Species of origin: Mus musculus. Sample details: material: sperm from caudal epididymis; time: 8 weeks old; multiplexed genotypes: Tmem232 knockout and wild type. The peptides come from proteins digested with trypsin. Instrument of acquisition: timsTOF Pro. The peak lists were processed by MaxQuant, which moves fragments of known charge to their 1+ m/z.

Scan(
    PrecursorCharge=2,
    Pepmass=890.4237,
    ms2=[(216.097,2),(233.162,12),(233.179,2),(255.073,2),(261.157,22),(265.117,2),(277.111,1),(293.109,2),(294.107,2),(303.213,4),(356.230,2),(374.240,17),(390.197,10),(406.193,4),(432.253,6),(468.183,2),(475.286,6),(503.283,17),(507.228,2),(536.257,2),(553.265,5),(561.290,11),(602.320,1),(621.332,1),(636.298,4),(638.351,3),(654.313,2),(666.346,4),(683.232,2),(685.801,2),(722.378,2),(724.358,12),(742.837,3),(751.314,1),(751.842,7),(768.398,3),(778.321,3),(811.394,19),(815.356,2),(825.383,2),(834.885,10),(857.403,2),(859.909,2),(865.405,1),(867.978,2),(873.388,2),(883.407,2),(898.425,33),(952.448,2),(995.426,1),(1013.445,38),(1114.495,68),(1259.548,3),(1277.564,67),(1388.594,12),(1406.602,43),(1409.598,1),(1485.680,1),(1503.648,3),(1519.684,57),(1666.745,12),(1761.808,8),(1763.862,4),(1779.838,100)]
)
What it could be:
- LFLEYTDSSYEEKR - high
Mods: none
Precursor mass error: -1.9 ppm
Explained intensity: 87%
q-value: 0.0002
From protein: Glutathione S-transferase Mu 7 (Gstm7, Q80W21)
Location: 19-32
Species: Mus musculus
Order not fixed by the main ion series: K13-R14
Ion assignments: a2 = 233.162 | b2 = 261.157 | internal YT = 265.117 | internal EY = 293.109 | y2 = 303.213 | b3-18 = 356.230 | b3 = 374.240 | internal FLE = 390.197 | internal LEY = 406.193 | y3 = 432.253 | a4 = 475.286 | b4 = 503.283 | y8^2 = 507.228 | internal FLEY = 553.265 | y4 = 561.290 | a5 = 638.351 | b5 = 666.346 | y5 = 724.358 | y6 = 811.394 | y7 = 898.425 | y8-18 = 995.426 | y8 = 1013.445 | y9 = 1114.495 | y10-18 = 1259.548 | y10 = 1277.564 | y11-18 = 1388.594 | y11 = 1406.602 | y12 = 1519.684 | y13 = 1666.745 | p = 1779.838